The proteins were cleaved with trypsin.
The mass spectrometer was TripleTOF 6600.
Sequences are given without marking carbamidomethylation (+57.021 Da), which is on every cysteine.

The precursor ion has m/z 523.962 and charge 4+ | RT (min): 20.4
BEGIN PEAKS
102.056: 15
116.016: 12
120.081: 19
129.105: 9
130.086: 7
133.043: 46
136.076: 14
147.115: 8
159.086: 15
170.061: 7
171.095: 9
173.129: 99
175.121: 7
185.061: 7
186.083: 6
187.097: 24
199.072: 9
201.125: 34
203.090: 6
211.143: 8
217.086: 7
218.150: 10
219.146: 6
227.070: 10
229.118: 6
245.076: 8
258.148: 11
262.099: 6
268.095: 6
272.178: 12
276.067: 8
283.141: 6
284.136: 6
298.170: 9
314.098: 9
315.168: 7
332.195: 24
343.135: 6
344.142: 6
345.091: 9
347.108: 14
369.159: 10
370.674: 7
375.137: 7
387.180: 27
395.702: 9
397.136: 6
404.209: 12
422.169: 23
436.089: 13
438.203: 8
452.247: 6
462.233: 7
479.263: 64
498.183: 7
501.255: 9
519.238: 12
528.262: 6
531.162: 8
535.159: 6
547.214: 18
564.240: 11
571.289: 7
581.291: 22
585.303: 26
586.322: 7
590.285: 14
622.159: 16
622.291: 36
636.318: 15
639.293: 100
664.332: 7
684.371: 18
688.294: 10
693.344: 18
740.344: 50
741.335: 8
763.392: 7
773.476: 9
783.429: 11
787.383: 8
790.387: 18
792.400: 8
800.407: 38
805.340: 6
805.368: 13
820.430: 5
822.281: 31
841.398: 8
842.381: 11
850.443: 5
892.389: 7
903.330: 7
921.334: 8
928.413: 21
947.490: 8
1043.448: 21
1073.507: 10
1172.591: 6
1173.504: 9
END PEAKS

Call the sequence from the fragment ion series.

The precursor has m/z 523.962 and charge 4+, which gives a neutral mass of 2091.819 Da.

y series, C-terminal residue first, counted from water plus a proton (19.018):
y1 147.115: +128.097 = K
y2 218.150: +71.035 = A
y3 332.195: +114.045 = N
y4 479.263: +147.068 = F
y5 639.293: +160.030 = C(+57.02)
y6 740.344: +101.051 = T
y7 841.398: +101.054 = T
y8 928.413: +87.015 = S
y9 1043.448: +115.035 = D
Final y -> MH+: 1049.38 = an unassigned stretch

The b series is read from the N-terminus and starts from a proton (1.007):
b2 201.125: +200.118 = maybe L/I + S, or T + V; order not shown
b3 258.148: +57.023 = G
b4 387.180: +129.032 = E
b5 547.214: +160.034 = C(+57.02)
b7 822.281: +275.067 = maybe C(+57.02) + D; order not shown
b8 921.334: +99.053 = V

The complement of y 1043.448 lies 129.05 from b 921.334: E

That gives {200.118}GEC{275.067}VEDSTTCFNAK; these steps do not settle the rest.

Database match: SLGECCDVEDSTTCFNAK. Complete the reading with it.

200.118 = SL (calculated 200.116)
275.067 = C[+57.0215]D (calculated 275.058)
The peptide's calculated mass is 2091.818 Da.

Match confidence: 0.99
Peak annotations:
102.056 → imm. E
120.081 → imm. F
130.086 → y(1)-NH3
133.043 → imm. C(cam)
147.115 → y(1)
173.129 → a(2)
201.125 → b(2)
218.150 → y(2)
229.118 → int VE
245.076 → int ED
258.148 → b(3)
276.067 → int CD
315.168 → y(3)-NH3
332.195 → y(3)
370.674 → y(6) 2+
375.137 → int CDV
387.180 → b(4)
462.233 → y(4)-NH3
479.263 → y(4)
547.214 → b(5)
639.293 → y(5)
740.344 → y(6)
822.281 → b(7)
841.398 → y(7)
903.330 → b(8)-H2O
921.334 → b(8)
928.413 → y(8)
1043.448 → y(9)